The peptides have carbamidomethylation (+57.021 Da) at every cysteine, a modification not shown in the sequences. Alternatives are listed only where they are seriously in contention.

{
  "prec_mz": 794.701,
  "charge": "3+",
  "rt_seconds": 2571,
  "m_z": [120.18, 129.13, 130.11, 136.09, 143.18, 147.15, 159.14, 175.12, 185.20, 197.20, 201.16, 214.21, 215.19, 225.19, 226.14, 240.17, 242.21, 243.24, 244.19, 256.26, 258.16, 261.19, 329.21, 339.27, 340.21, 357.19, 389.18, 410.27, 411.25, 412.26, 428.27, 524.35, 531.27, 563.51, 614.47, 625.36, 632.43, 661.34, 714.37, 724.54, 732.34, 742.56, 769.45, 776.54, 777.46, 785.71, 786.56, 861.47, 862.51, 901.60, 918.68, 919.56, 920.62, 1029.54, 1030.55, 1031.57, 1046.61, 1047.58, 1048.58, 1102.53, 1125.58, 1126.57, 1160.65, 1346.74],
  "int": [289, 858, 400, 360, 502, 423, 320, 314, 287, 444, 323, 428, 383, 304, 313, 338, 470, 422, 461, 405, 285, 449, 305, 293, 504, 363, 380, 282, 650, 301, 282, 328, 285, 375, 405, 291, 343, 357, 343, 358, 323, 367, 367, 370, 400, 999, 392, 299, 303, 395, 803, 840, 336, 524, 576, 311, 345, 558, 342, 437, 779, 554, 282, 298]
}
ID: MEQAQQWLQNPSGDHTGIGER (0.90)
Calculated monoisotopic mass: 2381.0819 Da
Measured neutral mass: 2381.081 Da
Residues whose order the peaks leave open: M1-E2, A4-N10, P11-D14, G17-E20
Ion assignments: {"y1": 175.12, "y5": 531.27, "y6": 632.43, "y7": 769.45, "y11": 1125.58, "y11++": 563.51, "b2": 261.19, "b3": 389.18, "imm W": 159.14, "y11 iso1": 1126.57}

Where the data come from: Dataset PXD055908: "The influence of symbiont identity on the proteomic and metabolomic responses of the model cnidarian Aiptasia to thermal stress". The sample comes from Exaiptasia diaphana. The sample: material: host tissue fraction (symbionts removed). Protein cleavage by trypsin. Instrument: Orbitrap Fusion Lumos, HCD. MS2 resolution: low (0.5 m/z tolerance).